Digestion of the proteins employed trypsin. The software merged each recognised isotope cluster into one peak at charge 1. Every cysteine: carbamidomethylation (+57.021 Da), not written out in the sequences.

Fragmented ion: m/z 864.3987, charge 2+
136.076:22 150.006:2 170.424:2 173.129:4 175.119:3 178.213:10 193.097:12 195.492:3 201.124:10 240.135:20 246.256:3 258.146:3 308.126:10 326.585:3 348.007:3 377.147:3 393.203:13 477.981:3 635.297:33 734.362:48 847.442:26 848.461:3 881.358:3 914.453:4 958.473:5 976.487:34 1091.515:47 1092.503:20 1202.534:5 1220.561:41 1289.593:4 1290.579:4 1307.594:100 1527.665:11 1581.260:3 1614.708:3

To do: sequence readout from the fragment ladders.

With a charge of 2+, the precursor at m/z 864.3987 amounts to 1726.783 Da as a neutral molecule.

Beginning at water plus a proton (19.018), read the y ions from the C-terminus:
y1 175.119: +156.101 = R
y ion 635.297: +460.178 = residues not identified by this step
y ion 734.362: +99.065 = V
y ion 847.442: +113.080 = L/I
y ion 976.487: +129.045 = E
y ion 1091.515: +115.028 = D
y ion 1220.561: +129.046 = E
y ion 1307.594: +87.033 = S
y ion 1527.665: +220.071 = a gap (could be G + Y, in either order)
y ion 1614.708: +87.043 = S
Last y -> MH+ (whole peptide): 113.08 = L/I

b ladder from the N-terminus, baseline proton = 1.007:
b2 201.124: +200.117 = a gap (could be L/I + S, or T + V, in either order)
b3 258.146: +57.022 = G
b ion 881.358: +623.212 = residues not identified by this step

Given the precursor mass, the b ion at 258.146 and the y ion at 1307.594 break bonds that are 163.06 apart: Y

So far the sequence reads LSGYSEDELV{460.178}R, with masses in place of the unread parts. I and L are not distinguished.

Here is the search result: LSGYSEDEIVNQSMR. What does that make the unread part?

460.178 Da is NQSM, whose residues add up to 460.174.
The peptide's calculated mass is 1726.783 Da.

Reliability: confident
Peaks accounted for: imm. Y 136.08 | a2 173.13 | y1 175.12 | b2 201.12 | b3-H2O 240.14 | b3 258.15 | internal-SGY 308.13 | y5 635.30 | y6 734.36 | y7 847.44 | b8 881.36 | y8-H2O 958.47 | y8 976.49 | y9 1091.52 | y10-H2O 1202.53 | y10 1220.56 | y11-H2O 1289.59 | y11-NH3 1290.58 | y11 1307.59 | y13 1527.67 | y14 1614.71